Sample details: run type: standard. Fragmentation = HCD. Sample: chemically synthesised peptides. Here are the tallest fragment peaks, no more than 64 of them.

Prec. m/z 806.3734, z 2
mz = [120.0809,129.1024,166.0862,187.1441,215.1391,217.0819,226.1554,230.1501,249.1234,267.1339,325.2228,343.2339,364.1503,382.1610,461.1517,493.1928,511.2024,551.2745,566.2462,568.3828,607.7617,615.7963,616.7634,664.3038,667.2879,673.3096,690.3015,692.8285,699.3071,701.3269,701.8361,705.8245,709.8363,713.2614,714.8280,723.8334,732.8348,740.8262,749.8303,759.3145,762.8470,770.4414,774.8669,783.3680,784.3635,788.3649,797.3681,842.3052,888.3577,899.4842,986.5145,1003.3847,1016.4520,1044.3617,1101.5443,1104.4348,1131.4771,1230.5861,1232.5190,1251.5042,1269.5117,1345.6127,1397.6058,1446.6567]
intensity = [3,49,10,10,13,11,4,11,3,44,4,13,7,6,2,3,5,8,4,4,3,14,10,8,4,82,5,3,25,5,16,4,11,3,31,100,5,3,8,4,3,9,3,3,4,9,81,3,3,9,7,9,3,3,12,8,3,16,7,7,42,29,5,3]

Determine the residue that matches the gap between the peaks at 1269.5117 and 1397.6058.
Observed 128.0941, residue mass 128.0950, matched to lysine (K).

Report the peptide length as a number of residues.
Peptide length = 14 residues.

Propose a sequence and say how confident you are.
LTKPKSDESDEDTF (confidence 99%)

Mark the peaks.
120.0809  imm(F)
166.0862  y1
187.1441  a2
215.1391  b2
217.0819  int ES
226.1554  int KP
230.1501  int TK
249.1234  y2-H2O
267.1339  y2
325.2228  b3-H2O
343.2339  b3
364.1503  y3-H2O
382.1610  y3
461.1517  int ESDE
493.1928  y4-H2O
511.2024  y4
551.2745  b10++
568.3828  b5
615.7963  b11++
664.3038  b12-H2O++
673.3096  b12++
690.3015  y12-H2O++
699.3071  y12++
713.2614  y6
714.8280  b13-H2O++
723.8334  b13++
740.8262  y13-H2O++
749.8303  y13++
770.4414  b7
797.3681  p-H2O++
842.3052  y7
899.4842  b8
986.5145  b9
1044.3617  y9
1101.5443  b10
1230.5861  b11
1251.5042  y11-H2O
1269.5117  y11
1345.6127  b12
1397.6058  y12
1446.6567  b13

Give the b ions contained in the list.
b2, b3, b5, b7, b8, b9, b10, b11, b12 and b13.